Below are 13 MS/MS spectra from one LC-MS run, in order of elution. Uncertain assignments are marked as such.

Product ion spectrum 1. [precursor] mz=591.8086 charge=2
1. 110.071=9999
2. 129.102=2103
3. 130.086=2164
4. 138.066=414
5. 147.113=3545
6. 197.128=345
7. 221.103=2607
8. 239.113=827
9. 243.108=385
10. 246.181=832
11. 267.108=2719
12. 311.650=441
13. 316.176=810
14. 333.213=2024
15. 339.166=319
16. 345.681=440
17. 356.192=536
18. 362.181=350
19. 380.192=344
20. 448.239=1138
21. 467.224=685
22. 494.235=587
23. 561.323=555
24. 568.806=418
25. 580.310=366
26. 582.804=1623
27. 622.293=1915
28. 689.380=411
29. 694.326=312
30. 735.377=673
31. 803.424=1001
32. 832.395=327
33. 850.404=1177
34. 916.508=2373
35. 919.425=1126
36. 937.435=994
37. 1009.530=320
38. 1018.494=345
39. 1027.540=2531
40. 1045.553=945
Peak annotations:
147.113	y1
246.181	y2
333.213	y3
448.239	y4
561.323	y5
689.380	y6
803.424	y7
916.508	y8
1045.553	y9
267.108	b2
380.192	b3
494.235	b4
622.293	b5
311.650	b5²⁺
735.377	b6
850.404	b7
937.435	b8
129.102	y1-H2O
130.086	y1-NH3
1027.540	y9-H2O
362.181	b3-H2O
832.395	b7-H2O
919.425	b8-H2O
1018.494	b9-H2O
239.113	a2
582.804	parent-H2O²⁺
243.108	int. NQ
356.192	int. LNQ
110.071	imm(H)
Top candidate: HT(+27.99)LNQIDSVK
Confidence in the match: 90%
Also possible: none in contention
Chemical formula: C50H83N15O18; Intensity explained: 86%; Species: Bos taurus

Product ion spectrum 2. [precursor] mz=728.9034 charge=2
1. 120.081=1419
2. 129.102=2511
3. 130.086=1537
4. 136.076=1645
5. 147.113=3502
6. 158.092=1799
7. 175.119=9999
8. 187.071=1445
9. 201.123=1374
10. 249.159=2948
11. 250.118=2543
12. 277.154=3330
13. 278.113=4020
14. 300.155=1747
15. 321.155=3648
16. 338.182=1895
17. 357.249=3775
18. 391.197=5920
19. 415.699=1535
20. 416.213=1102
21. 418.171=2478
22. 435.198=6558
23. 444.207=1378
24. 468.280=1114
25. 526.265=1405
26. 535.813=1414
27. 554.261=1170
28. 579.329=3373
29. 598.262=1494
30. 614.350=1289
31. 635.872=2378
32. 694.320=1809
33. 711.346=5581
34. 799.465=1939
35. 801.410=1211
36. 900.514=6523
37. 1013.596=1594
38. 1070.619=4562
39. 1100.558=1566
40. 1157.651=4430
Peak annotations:
147.113	y1
357.249	y3
614.350	y5
799.465	y6
900.514	y7
1013.596	y8
1070.619	y9
535.813	y9²⁺
1157.651	y10
579.329	y10²⁺
635.872	y11²⁺
187.071	b2
300.155	b3
444.207	b5
1100.558	b10
129.102	y1-H2O
130.086	y1-NH3
468.280	y4-NH3
416.213	a5
Top candidate: ADLSGITK(+57.02)EQPLK
Confidence in the match: 75%
Also possible: none in contention

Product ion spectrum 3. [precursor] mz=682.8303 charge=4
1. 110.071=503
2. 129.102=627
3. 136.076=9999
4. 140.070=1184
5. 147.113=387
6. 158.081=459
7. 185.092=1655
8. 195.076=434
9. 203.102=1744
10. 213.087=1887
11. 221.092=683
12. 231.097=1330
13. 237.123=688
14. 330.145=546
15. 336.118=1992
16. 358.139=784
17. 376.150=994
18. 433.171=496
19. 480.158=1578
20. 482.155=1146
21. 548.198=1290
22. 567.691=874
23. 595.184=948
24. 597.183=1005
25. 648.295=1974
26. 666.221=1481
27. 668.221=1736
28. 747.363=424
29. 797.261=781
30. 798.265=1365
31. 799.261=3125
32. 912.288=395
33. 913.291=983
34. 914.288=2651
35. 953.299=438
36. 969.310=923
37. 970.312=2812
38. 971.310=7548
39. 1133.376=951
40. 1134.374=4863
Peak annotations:
648.295	y5
747.363	y6
110.071	imm(H)
Top candidate: HTTERDFHVDEQTTVK(+57.02)VPMMNR
Confidence in the match: 10%
Also possible: HTTERDFH(+57.02)VDEQTTVKVPMMNR (prob. 10%); H(+57.02)TTERDFHVDEQTTVKVPMMNR (prob. 10%)

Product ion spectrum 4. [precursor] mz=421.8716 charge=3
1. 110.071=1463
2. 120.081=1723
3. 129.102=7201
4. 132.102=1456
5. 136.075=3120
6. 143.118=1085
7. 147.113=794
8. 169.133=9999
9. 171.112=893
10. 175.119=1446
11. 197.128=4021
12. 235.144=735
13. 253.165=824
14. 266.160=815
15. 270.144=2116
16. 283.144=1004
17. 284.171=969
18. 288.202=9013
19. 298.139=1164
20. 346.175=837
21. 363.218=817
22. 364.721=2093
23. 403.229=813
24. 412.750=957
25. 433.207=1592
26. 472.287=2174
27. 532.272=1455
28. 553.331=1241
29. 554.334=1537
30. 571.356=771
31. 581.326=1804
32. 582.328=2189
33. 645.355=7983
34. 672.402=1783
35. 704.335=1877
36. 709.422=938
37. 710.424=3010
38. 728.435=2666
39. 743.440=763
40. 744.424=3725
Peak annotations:
147.113	y1
284.171	y2
704.335	y6
298.139	b3
129.102	y1-H2O
266.160	y2-H2O
270.144	a3
110.071	imm(H)
120.081	imm(F)
136.075	imm(Y)
Top candidate: SD(-18.01)LYVSDAFHK
Confidence in the match: 25%
Also possible: S(-18.01)DLYVSDAFHK (prob. 15%)

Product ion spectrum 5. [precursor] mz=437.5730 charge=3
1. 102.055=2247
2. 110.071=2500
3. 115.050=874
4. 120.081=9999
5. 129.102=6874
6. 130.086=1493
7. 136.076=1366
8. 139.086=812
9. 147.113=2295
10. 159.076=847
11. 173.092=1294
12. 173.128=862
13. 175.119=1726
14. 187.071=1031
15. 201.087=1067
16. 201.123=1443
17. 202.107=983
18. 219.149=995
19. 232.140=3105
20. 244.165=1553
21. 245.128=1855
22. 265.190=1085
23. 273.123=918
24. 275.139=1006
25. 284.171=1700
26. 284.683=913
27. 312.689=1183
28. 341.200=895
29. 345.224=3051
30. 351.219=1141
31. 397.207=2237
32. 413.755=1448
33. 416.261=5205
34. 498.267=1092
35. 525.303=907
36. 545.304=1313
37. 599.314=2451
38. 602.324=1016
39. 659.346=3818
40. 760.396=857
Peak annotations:
175.119	y1
232.140	y2
345.224	y3
416.261	y4
545.304	y5
602.324	y6
659.346	y7
102.055	imm(E)
Top candidate: VKVD(-18.01)EVGGEALGR
Confidence in the match: 50%
Also possible: VKVDE(-18.01)VGGEALGR (prob. 30%)

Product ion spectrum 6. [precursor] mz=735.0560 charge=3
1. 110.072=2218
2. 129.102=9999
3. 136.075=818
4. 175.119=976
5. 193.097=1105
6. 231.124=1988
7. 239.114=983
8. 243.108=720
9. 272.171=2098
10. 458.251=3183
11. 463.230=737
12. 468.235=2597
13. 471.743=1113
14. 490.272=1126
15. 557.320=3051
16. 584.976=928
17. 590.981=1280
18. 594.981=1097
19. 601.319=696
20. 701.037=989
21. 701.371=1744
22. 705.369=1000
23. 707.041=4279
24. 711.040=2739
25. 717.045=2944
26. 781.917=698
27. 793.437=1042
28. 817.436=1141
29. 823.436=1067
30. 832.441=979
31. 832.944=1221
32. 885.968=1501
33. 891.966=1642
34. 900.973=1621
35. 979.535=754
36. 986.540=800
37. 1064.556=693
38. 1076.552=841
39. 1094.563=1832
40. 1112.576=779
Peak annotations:
175.119	y1
272.171	y2
458.251	y3
557.320	y4
471.743	b8²⁺
1064.556	y16-H2O²⁺
468.235	b4-H2O
463.230	b8-NH3²⁺
193.097	a2
110.072	imm(H)
136.075	imm(Y)
Top candidate: GYKHTLNQIDSVK(+162.05)VWPR
Confidence in the match: 30%
Also possible: none in contention

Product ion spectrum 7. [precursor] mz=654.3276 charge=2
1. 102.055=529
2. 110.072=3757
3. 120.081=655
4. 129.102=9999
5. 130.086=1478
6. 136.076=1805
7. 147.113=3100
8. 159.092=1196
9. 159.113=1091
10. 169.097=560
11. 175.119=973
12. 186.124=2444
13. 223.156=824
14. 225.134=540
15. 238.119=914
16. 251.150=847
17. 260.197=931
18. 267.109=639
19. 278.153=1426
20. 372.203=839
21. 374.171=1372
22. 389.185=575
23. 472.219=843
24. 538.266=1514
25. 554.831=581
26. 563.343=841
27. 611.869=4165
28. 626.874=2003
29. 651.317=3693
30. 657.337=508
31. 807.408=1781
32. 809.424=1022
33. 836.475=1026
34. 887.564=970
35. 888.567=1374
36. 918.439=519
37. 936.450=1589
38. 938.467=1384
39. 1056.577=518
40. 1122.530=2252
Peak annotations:
147.113	y1
278.153	y2
651.317	y5
807.408	y6
936.450	y7
1122.530	y8
186.124	b2
372.203	b3
657.337	b5
129.102	y1-H2O
130.086	y1-NH3
389.185	y3-H2O
918.439	y7-H2O
169.097	b2-NH3
374.171	int. PFE
472.219	int. WEK(+27.99)
102.055	imm(E)
120.081	imm(F)
159.092	imm(W)
Top candidate: GKWEK(+27.99)PFEMK
Confidence in the match: 90%
Also possible: none in contention
Chemical formula: C61H90N14O16S; Intensity explained: 56%; Species: Bos taurus

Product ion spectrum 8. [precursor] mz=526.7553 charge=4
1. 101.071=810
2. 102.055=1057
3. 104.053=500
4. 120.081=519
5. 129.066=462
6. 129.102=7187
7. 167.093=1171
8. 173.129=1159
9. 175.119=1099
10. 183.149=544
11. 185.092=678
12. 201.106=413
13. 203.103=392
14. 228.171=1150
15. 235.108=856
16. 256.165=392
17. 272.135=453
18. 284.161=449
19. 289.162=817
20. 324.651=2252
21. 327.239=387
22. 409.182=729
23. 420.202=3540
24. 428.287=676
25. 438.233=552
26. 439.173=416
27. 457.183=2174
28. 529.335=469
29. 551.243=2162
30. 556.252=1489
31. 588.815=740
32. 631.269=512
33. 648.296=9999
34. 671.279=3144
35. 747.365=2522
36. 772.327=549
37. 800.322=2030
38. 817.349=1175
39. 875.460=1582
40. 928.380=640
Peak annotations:
175.119	y1
289.162	y2
420.202	y3
551.243	y4
648.296	y5
324.651	y5²⁺
747.365	y6
875.460	y7
438.233	y7²⁺
588.815	y10²⁺
457.183	b3
556.252	b4
671.279	b5
800.322	b6
928.380	b7
272.135	y2-NH3
631.269	y5-NH3
439.173	b3-H2O
235.108	a2
772.327	a6
185.092	int. TT-H2O
203.103	int. TT
228.171	int. VK
327.239	int. VKV
409.182	int. H(+57.02)VD
428.287	int. TVKV
101.071	imm(Q)
102.055	imm(E)
104.053	imm(M)
120.081	imm(F)
Top candidate: DFH(+57.02)VDEQTTVKVPMMNR
Confidence in the match: 65%
Also possible: D(+57.02)FHVDEQTTVKVPMMNR (prob. 5%)

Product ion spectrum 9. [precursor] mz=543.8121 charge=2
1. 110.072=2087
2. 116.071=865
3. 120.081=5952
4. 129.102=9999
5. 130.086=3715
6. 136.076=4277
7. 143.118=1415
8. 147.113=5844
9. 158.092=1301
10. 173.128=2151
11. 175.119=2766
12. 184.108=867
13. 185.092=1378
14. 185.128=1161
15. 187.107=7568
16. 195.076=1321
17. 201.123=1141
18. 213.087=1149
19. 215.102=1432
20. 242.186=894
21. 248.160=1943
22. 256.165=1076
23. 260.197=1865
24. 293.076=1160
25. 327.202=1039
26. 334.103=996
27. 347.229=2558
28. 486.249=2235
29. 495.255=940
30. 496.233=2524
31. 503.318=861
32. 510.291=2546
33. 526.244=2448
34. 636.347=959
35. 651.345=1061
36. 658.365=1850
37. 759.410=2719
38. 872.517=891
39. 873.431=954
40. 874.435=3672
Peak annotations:
248.160	y2
503.318	y5
872.517	y9
215.102	b2
187.107	a2
Top candidate: DVNAAIAAIKT
Confidence in the match: 45%
Also possible: none in contention

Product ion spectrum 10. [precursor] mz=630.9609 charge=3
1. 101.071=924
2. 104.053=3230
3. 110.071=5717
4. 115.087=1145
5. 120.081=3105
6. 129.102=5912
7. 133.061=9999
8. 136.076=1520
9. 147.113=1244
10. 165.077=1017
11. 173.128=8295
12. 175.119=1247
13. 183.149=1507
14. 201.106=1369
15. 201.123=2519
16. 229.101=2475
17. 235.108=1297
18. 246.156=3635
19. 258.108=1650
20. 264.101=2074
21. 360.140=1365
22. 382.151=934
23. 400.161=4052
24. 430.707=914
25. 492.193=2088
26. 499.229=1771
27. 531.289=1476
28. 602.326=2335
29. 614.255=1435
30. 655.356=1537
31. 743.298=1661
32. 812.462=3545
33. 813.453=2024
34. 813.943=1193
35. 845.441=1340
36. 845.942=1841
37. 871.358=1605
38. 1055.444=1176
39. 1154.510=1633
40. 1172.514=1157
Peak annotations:
133.061	y1
264.101	y2
492.193	y4
400.161	b3
499.229	b4
614.255	b5
743.298	b6
871.358	b7
1172.514	b10
382.151	b3-H2O
1055.444	b9-H2O
1154.510	b10-H2O
235.108	a2
173.128	int. TV-CO
201.106	int. PM-CO
201.123	int. TV
229.101	int. PM
258.108	int. EQ
360.140	int. PMM
101.071	imm(Q)
104.053	imm(M)
110.071	imm(H)
120.081	imm(F)
Top candidate: DFHVDEQTTVKVPMMN
Confidence in the match: 99%
Also possible: none in contention
Chemical formula: C81H127N21O27S2; Intensity explained: 65%; Species: Bos taurus

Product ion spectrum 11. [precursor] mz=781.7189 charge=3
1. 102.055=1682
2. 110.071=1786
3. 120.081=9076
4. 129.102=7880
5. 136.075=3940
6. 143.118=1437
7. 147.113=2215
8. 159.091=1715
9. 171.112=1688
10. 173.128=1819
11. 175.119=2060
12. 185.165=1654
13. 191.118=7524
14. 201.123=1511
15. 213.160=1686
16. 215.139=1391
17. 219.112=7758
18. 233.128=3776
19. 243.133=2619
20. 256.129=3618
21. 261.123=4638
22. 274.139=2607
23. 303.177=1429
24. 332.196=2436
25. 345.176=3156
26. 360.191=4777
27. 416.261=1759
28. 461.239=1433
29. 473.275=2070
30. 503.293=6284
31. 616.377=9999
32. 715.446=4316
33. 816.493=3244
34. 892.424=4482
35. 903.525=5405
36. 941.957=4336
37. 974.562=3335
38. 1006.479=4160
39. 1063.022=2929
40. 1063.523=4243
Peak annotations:
175.119	y1
303.177	y3
416.261	y4
503.293	y5
616.377	y6
715.446	y7
816.493	y8
903.525	y9
974.562	y10
892.424	y18²⁺
941.957	y19²⁺
1006.479	y20²⁺
1063.022	y21²⁺
219.112	b2
332.196	b3
461.239	b4
191.118	a2
173.128	int. TV-CO
185.165	int. VI-CO
201.123	int. TV
213.160	int. VI
215.139	int. LE-CO
243.133	int. LE
102.055	imm(E)
120.081	imm(F)
1063.523	y21²⁺ 13C
Top candidate: AFLEVNEEGSEAAASTVISIAGR with a sodium ion in place of a proton (+21.982 Da) (unlocalised)
Confidence in the match: 90%
Also possible: none in contention
Species: Bos taurus

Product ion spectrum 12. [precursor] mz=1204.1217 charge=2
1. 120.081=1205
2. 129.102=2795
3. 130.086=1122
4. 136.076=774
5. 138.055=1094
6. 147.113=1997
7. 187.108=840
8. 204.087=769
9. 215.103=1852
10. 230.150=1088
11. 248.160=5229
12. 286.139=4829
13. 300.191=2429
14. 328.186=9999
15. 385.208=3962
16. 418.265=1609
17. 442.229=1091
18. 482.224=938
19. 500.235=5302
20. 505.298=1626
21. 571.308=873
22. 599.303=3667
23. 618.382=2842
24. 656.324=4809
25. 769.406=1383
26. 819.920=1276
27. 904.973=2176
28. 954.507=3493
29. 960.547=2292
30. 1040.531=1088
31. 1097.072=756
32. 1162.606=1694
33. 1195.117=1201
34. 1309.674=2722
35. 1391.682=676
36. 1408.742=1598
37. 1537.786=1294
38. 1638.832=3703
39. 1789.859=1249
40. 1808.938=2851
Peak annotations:
147.113	y1
248.160	y2
418.265	y4
505.298	y5
618.382	y6
960.547	y9
1162.606	y11
1309.674	y12
1408.742	y13
1537.786	y14
1638.832	y15
819.920	y15²⁺
1808.938	y17
904.973	y17²⁺
954.507	y18²⁺
1040.531	y20²⁺
1097.072	y21²⁺
215.103	b2
328.186	b3
385.208	b4
500.235	b5
599.303	b6
656.324	b7
769.406	b8
1789.859	b17
129.102	y1-H2O
130.086	y1-NH3
230.150	y2-H2O
482.224	b5-H2O
187.108	a2
300.191	a3
571.308	a6
1195.117	parent-H2O²⁺
286.139	int. LGD
120.081	imm(F)
Top candidate: (+27.99)-SVLGDVGITEVFSDRADLSGITK
Confidence in the match: 90%
Also possible: none in contention
Chemical formula: C104H171N27O38; Intensity explained: 95%; Species: Bos taurus

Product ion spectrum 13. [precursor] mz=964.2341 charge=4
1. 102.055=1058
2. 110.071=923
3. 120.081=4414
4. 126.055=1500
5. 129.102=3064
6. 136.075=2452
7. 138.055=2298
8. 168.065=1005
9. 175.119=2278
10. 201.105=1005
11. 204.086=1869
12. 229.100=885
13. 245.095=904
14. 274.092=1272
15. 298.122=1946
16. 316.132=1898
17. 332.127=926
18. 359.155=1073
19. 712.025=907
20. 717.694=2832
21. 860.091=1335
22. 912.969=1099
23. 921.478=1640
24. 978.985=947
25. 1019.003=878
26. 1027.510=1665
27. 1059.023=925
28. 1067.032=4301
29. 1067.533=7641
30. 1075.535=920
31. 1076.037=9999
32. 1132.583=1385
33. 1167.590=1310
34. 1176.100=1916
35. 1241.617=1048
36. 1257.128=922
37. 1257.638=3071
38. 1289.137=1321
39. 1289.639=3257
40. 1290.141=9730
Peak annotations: no assignments
Top candidate: no peptide assigned

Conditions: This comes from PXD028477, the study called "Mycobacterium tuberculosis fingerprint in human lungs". The study covers Homo sapiens and Mycobacterium tuberculosis H37Rv. Recorded for this sample: material: exhaled breath condensate; extract: total protein, trypsin digest. The proteins had been digested by trypsin. Measurements were performed with Q Exactive HF-X as the instrument.